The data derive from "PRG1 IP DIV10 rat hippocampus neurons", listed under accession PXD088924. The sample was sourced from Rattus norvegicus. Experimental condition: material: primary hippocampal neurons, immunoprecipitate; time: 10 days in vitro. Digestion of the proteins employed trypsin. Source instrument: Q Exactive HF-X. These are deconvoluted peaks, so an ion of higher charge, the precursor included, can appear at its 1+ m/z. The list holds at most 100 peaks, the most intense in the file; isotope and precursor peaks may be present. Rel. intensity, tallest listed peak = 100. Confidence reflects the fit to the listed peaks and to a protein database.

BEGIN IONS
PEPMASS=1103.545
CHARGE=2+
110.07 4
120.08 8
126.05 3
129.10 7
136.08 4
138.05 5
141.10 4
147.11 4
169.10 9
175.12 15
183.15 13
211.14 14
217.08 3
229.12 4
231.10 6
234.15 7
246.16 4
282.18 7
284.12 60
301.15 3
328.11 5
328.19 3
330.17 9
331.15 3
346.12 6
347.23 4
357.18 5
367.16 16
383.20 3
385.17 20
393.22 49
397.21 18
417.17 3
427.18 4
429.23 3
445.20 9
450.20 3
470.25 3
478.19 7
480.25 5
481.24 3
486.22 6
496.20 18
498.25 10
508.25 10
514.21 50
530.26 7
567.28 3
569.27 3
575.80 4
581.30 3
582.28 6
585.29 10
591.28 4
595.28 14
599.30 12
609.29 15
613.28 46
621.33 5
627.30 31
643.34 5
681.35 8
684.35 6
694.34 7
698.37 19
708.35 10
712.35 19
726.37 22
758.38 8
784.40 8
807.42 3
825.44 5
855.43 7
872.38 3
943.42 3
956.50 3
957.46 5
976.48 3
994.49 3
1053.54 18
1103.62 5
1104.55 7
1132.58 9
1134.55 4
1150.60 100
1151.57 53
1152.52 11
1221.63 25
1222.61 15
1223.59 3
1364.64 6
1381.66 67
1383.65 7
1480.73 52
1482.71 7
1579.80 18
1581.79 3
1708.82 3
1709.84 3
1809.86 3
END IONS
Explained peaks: y_1 +R 175.12, y_2 +A 246.16, y_3 +F 393.22, y_4 +D 508.25, y_5 +I 621.33, y_6 +Y 784.40, y_7 +A 855.43, y_8 +T 956.50, y_9 +P 1053.54, y_10 +P 1150.60, y_10++ 575.80, y_11 +A 1221.63, y_12 +C[Carbamidomethyl] 1381.66, y_13 +V 1480.73, y_14 +V 1579.80, y_15 +E 1708.82, y_16 +T 1809.86, b_2 +LP 211.14, b_3 +A 282.18, b_4 +D 397.21, b_5 +T 498.25, b_6 +E 627.30, b_7 +V 726.37, b_8 +V 825.44, y_10-H2O 1132.58, y_10-NH3++ 567.28, y_12-NH3 1364.64, b_5-H2O 480.25, b_6-H2O 609.29, b_7-H2O 708.35, b_8-H2O 807.42, a_2 183.15, a_6 599.30, a_7 698.37, int. PA-CO 141.10, int. PA 169.10, int. DT 217.08, int. EV 229.12, int. TE 231.10, int. PAD 284.12, int. DTE-H2O 328.11, int. EVV 328.19, int. TEV 330.17, int. VC[Carbamidomethyl]A 331.15, int. DTE 346.12, int. PADT 385.17, int. TEVV 429.23, int. DTEV 445.20, int. PADTE 514.21, int. PPTAY 530.26, int. PADTEV 613.28, int. PPTAYI 643.34, F immonium 120.08, Y immonium 136.08
Candidate peptides:
1. LPADTEVVC[Carbamidomethyl]APPTAYIDFAR | 0.99
Modified residues: carbamidomethylation on C9
Calculated monoisotopic mass: 2205.0776 Da
Explained intensity: 72%
Residues the ladder does not order: L1-P2